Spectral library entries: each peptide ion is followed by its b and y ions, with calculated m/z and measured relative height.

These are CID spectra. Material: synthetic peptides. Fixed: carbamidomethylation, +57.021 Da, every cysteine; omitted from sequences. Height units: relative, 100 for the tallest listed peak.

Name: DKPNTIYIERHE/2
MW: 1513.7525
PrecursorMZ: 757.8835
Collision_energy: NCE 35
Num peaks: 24
285.1194 3 y2
341.1819 2 b3
423.7089 1 y6²⁺
441.2205 10 y3
455.2249 2 b4
537.7769 2 b9²⁺
556.2725 2 b5
570.2631 8 y4
587.7962 2 y9²⁺
615.8275 2 b10²⁺
636.3226 73 y10²⁺
669.3566 13 b6
683.3471 11 y5
684.3569 25 b11²⁺
700.3701 100 y11²⁺
832.4199 4 b7
846.4105 36 y6
945.5040 2 b8
959.4945 10 y7
1060.5422 6 y8
1074.5466 5 b9
1174.5851 3 y9
1230.6477 5 b10
1271.6378 20 y10

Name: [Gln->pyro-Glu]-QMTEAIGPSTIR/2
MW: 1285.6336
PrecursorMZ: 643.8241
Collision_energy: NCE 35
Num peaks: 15
288.2030 1 y2
344.1275 3 b3
389.2507 2 y3
472.2640 2 y9²⁺
473.1701 7 b4
522.7878 2 y10²⁺
544.2072 44 b5
573.3355 15 y5
630.3569 100 y6
657.2913 37 b6
714.3127 11 b7
743.4410 12 y7
814.4781 4 y8
898.3975 1 b9
1112.5293 1 b11

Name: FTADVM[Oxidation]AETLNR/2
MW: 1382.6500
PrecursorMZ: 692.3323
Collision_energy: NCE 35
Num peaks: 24
249.1234 8 b2
289.1619 14 y2
402.2459 13 y3
425.7080 2 y7²⁺
435.1874 15 b4
475.2422 8 y8²⁺
503.2936 54 y4
532.7557 1 y9²⁺
534.2559 19 b5
568.2742 21 y10²⁺
618.7981 14 y11²⁺
632.3362 32 y5
681.2913 10 b6
703.3734 58 y6
752.3284 7 b7
850.4088 100 y7
881.3710 15 b8
949.4772 32 y8
982.4186 5 b9
1064.5040 31 y9
1095.5027 6 b10
1135.5413 39 y10
1209.5457 6 b11
1236.5889 2 y11

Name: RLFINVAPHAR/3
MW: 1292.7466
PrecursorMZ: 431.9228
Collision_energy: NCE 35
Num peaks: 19
175.1190 2 y1
192.1111 4 y3²⁺
240.6375 18 y4²⁺
246.1561 3 y2
276.1561 7 y5²⁺
322.6976 8 b5²⁺
325.6903 2 y6²⁺
372.2318 34 b6²⁺
383.2150 6 y3
407.7503 15 b7²⁺
417.2609 9 b3
480.2677 100 y4
524.8062 3 b9²⁺
530.3449 5 b4
551.3049 14 y5
644.3879 33 b5
650.3733 2 y6
743.4563 24 b6
814.4934 6 b7

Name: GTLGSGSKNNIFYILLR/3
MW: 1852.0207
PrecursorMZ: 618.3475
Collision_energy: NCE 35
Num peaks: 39
201.1472 2 y3²⁺
257.6892 4 y4²⁺
272.1605 2 b3
288.2030 20 y2
329.1819 4 b4
339.2209 9 y5²⁺
344.6848 2 b8²⁺
401.2871 35 y3
412.7551 25 y6²⁺
416.2140 5 b5
458.7278 7 b10²⁺
469.2971 7 y7²⁺
473.2354 4 b6
514.3712 62 y4
515.2698 77 b11²⁺
526.3186 8 y8²⁺
560.2675 12 b7
583.3400 10 y9²⁺
588.8040 65 b12²⁺
647.3875 16 y10²⁺
670.3357 25 b13²⁺
677.4344 100 y5
688.3624 4 b8
690.9036 14 y11²⁺
719.4142 25 y12²⁺
726.8777 33 b14²⁺
762.9303 34 y13²⁺
783.4197 22 b15²⁺
791.4410 82 y14²⁺
802.4053 6 b9
824.5029 89 y6
839.9618 13 b16²⁺
847.9830 31 y15²⁺
898.5069 1 y16²⁺
916.4483 5 b10
937.5870 3 y7
1029.5323 13 b11
1051.6299 1 y8
1176.6007 2 b12

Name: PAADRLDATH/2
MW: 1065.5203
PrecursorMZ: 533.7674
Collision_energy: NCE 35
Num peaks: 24
156.0768 21 y1
169.0972 4 b2
240.1343 3 b3
257.1244 11 y2
328.1616 24 y3
355.1612 19 b4
356.6905 6 y6²⁺
370.1903 4 b7²⁺
405.7089 3 b8²⁺
414.2039 3 y7²⁺
443.1885 9 y4
449.7225 12 y8²⁺
456.2327 11 b9²⁺
485.2411 22 y9²⁺
511.2623 33 b5
556.2725 5 y5
624.3464 8 b6
712.3737 24 y6
739.3734 66 b7
810.4105 25 b8
827.4006 6 y7
898.4377 15 y8
911.4581 100 b9
969.4749 7 y9

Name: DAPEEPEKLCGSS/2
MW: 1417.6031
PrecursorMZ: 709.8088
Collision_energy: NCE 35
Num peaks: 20
410.1340 5 y4
413.1667 2 b4
523.2181 2 y5
542.2093 13 b5
585.2608 4 b10²⁺
613.7715 3 b11²⁺
616.7768 100 y11²⁺
639.2620 1 b6
651.3130 4 y6
652.2953 5 y12²⁺
657.2875 26 b12²⁺
768.3046 1 b7
877.4084 35 y8
896.3996 2 b8
1006.4510 6 y9
1009.4836 10 b9
1135.4935 1 y10
1169.5143 8 b10
1226.5358 2 b11
1232.5464 1 y11

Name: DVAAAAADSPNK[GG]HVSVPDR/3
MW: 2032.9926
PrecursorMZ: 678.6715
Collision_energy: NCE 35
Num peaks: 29
215.1026 15 b2
286.1397 24 b3
287.1532 3 y5²⁺
336.6874 1 y6²⁺
357.1768 28 b4
387.1987 33 y3
405.2169 1 y7²⁺
428.2140 27 b5
486.2671 5 y4
499.2511 32 b6
526.2858 4 y8²⁺
570.2882 21 b7
573.2991 39 y5
583.3073 57 y9²⁺
631.8336 40 y10²⁺
672.3675 8 y6
685.3151 3 b8
731.3577 17 b14²⁺
732.8631 67 y12²⁺
768.3817 68 y13²⁺
772.3472 9 b9
803.9003 100 y14²⁺
809.4265 8 y7
824.4079 4 b16²⁺
839.4188 88 y15²⁺
874.9374 53 y16²⁺
910.4559 40 y17²⁺
930.4478 11 b18²⁺
1362.6396 1 b13

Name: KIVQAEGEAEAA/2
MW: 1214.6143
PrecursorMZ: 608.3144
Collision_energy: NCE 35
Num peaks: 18
290.1347 1 y3
341.2547 7 b3
361.1718 3 y4
463.7507 2 b9²⁺
469.3133 6 b4
528.2720 19 b10²⁺
540.3504 8 b5
547.2358 7 y6
563.7906 100 b11²⁺
669.3930 11 b6
676.2784 4 y7
726.4145 1 b7
747.3156 7 y8
855.4570 10 b8
875.3741 8 y9
926.4942 9 b9
974.4425 2 y10
1055.5367 25 b10